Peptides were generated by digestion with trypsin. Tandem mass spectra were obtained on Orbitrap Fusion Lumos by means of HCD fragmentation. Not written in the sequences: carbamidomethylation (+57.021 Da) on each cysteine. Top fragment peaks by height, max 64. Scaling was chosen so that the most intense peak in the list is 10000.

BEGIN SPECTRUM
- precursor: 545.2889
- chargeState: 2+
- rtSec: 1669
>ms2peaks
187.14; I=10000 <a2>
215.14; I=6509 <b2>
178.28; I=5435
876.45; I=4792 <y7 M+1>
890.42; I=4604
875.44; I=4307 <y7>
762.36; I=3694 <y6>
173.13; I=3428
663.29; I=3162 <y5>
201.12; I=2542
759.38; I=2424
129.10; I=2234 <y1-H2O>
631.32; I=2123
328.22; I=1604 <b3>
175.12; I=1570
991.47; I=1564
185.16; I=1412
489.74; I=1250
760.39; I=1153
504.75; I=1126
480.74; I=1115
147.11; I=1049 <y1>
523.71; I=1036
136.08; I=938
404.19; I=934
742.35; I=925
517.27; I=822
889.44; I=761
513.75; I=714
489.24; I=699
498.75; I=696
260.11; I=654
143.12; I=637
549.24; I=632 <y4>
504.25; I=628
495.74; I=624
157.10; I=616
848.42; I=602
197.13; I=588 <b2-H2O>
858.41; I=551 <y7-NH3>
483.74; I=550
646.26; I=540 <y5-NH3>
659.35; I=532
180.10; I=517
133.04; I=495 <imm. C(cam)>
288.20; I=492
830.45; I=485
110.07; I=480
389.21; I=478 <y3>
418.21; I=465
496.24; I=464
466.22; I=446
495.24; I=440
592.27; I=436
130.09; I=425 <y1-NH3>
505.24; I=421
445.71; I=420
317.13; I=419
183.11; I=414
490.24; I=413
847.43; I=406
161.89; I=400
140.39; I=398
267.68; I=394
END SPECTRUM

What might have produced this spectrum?
TLLVNCQNK - 0.99

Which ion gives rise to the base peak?
Ion: a2. m/z: 187.14. Corresponds to the first 2 residues (TL), charge 1+, minus CO.